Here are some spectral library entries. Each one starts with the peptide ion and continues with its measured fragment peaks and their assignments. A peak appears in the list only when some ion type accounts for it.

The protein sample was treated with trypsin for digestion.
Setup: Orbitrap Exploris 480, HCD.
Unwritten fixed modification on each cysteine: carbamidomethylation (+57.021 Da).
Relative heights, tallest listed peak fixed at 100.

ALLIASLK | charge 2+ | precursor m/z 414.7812
<peaks>
(129.102 6) y1-H2O
(130.086 3) y1-NH3
(147.113 9) y1
(157.133 100) a2
(185.128 49) b2
(201.123 4) y4-NH3++
(254.149 5) int IAS-H2O
(260.196 7) y2
(272.160 5) int IAS
(298.212 8) b3
(347.228 13) y3
(385.243 6) int LIAS
(400.256 4) y4-H2O
(418.266 32) y4
(513.338 2) y5-H2O
(531.349 42) y5
(626.428 2) y6-H2O
(644.433 89) y6
(757.523 4) y7
</peaks>
Probability: 98%

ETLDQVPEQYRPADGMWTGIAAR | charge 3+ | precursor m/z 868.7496
<peaks>
(101.071 2) immonium Q
(175.119 2) y1
(201.123 2) int LD-CO
(203.102 3) a2
(213.087 8) b2-H2O
(227.102 1) int PE
(229.117 3) int LD
(231.097 5) b2
(244.092 6) int DQ
(326.172 6) b3-H2O
(330.166 2) int TLD
(341.145 3) int PADG
(343.160 1) int DQV
(357.176 7) int LDQ
(441.197 9) b4-H2O
(458.225 5) int TLDQ
(459.210 3) b4
(569.255 8) b5-H2O
(587.259 4) b5
(623.305 2) y12++
(668.325 7) b6-H2O
(674.324 2) int PEQYR
(686.336 6) b6
(701.350 2) y13++
(774.437 1) y7
(782.882 3) y14++
(846.915 3) y15++
(911.440 1) y16++
(951.459 3) y17-NH3++
(959.964 100) y17++
(962.484 8) y9
(1009.499 14) y18++
(1065.015 3) y19-NH3++
(1073.536 7) y19++
(1131.047 12) y20++
(1187.585 5) y21++
(1245.596 3) y12
</peaks>
Probability: 90%